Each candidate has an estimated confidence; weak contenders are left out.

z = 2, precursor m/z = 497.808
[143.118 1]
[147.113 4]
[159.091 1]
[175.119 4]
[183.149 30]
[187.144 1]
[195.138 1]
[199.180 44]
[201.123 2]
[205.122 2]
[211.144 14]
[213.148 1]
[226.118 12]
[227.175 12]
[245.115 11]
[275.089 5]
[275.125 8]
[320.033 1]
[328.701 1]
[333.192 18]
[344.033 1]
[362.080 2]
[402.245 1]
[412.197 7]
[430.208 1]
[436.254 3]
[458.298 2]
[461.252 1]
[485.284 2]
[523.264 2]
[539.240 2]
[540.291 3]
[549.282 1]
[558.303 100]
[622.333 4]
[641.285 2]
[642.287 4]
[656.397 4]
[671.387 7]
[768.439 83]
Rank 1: IIPLPQWK, probability 99%
Mods: none
Elemental formula: C50H79N11O10
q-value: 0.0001
Protein's organism: Mus musculus
Order not shown by the fragments: none
Ion assignments:
[143.118 1] "unassigned"
[147.113 4] "y1"
[159.091 1] "Imm-W"
[175.119 4] "unassigned"
[183.149 30] "IP-CO internal"
[187.144 1] "unassigned"
[195.138 1] "unassigned"
[199.180 44] "a2"
[201.123 2] "unassigned"
[205.122 2] "unassigned"
[211.144 14] "IP internal"
[213.148 1] "unassigned"
[226.118 12] "PQ internal"
[227.175 12] "b2"
[245.115 11] "unassigned"
[275.089 5] "unassigned"
[275.125 8] "unassigned"
[320.033 1] "unassigned"
[328.701 1] "unassigned"
[333.192 18] "y2"
[344.033 1] "unassigned"
[362.080 2] "unassigned"
[402.245 1] "unassigned"
[412.197 7] "PQW internal"
[430.208 1] "unassigned"
[436.254 3] "PLPQ internal"
[458.298 2] "unassigned"
[461.252 1] "y3"
[485.284 2] "unassigned"
[523.264 2] "unassigned"
[539.240 2] "unassigned"
[540.291 3] "y4-H2O"
[549.282 1] "unassigned"
[558.303 100] "y4"
[622.333 4] "PLPQW internal"
[641.285 2] "unassigned"
[642.287 4] "unassigned"
[656.397 4] "unassigned"
[671.387 7] "y5"
[768.439 83] "y6"

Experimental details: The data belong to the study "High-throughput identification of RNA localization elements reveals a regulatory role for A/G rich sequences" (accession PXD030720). Organism: Mus musculus. Sample conditions: material: RNA pull-down eluate from differentiated neuronal cell lysate; extract: desthiobiotinylated RNA affinity purification. The digesting enzyme was trypsin. For these measurements the instrument was Q Exactive HF. Multiply charged fragments may be listed at their singly charged m/z, since the data were charge-deconvoluted.